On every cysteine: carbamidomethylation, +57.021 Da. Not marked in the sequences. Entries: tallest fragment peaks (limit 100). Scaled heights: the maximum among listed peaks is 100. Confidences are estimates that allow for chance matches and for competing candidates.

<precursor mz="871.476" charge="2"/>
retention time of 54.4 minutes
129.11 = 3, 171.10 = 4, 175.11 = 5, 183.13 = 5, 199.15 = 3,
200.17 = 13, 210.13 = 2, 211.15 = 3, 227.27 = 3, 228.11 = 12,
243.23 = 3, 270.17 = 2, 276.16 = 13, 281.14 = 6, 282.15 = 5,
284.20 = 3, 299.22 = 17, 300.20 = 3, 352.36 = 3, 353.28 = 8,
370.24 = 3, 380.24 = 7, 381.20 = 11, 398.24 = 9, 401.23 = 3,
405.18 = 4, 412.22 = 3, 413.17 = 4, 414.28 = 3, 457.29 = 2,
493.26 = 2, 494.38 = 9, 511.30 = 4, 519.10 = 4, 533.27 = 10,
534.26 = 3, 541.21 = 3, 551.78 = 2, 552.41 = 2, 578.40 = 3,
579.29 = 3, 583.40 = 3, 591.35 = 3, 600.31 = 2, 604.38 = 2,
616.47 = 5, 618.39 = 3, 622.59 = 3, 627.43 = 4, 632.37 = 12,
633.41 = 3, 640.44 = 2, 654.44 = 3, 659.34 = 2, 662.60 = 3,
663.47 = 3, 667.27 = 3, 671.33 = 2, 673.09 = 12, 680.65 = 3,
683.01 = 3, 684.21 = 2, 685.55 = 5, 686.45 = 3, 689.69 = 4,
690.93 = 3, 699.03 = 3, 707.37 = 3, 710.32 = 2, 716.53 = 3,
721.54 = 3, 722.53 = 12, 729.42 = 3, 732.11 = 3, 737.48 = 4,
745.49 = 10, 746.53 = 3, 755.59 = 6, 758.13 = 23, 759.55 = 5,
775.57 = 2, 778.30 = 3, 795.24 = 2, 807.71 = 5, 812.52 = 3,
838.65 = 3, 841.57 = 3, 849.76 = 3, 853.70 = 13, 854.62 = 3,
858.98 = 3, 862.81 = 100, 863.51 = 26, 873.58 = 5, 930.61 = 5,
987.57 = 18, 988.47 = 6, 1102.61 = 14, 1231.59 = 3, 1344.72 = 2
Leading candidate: QVAVLEDGGKIVQETR
Reliability: secure, 99%
Chemical formula: C74H128N22O26; Monoisotopic mass: 1740.9370 Da; Explained intensity: 60%; Bonds covered: 14 of 15; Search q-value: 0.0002; From protein: Aspartyl/glutamyl-tRNA(Asn/Gln) amidotransferase subunit B (gatB, A0ABU5LRN3); Observed mass: 1740.937 Da; Order taken from the database: Q1-V2
Peak annotations: 862.81 -> precursor-H2O++; 758.13 -> y14++; 987.57 -> y9; 299.22 -> b3; 1102.61 -> y10; 276.16 -> y2; 200.17 -> a2; 632.37 -> y5; 228.11 -> b2; 673.09 -> y12++; 722.53 -> y13++; 381.20 -> b4-NH3; 745.49 -> y6; 533.27 -> y4; 398.24 -> b4; 494.38 -> b5-NH3 or y9++; 380.24 -> b4-H2O; 281.14 -> b3-H2O; 988.47 -> y9 isotope; 175.11 -> y1; 873.58 -> y7; 930.61 -> y8; 405.18 -> y3; 737.48 -> b7-H2O; 511.30 -> b5; 370.24 -> a4; 1231.59 -> y11; 812.52 -> b8; 211.15 -> b2-NH3; 534.26 -> y4 isotope; 633.41 -> y5 isotope; 746.53 -> y6 isotope; 640.44 -> b6; 493.26 -> b5-H2O; 210.13 -> b2-H2O; 1344.72 -> y12

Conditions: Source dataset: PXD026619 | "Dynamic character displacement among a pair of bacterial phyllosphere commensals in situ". The study covers Rhizobium sp. Leaf68 and Sphingomonas sp. Leaf257. The digestion used trypsin. Instrument: Orbitrap Fusion; fragmentation: HCD. The fragment scans are low resolution (about ±0.5 m/z).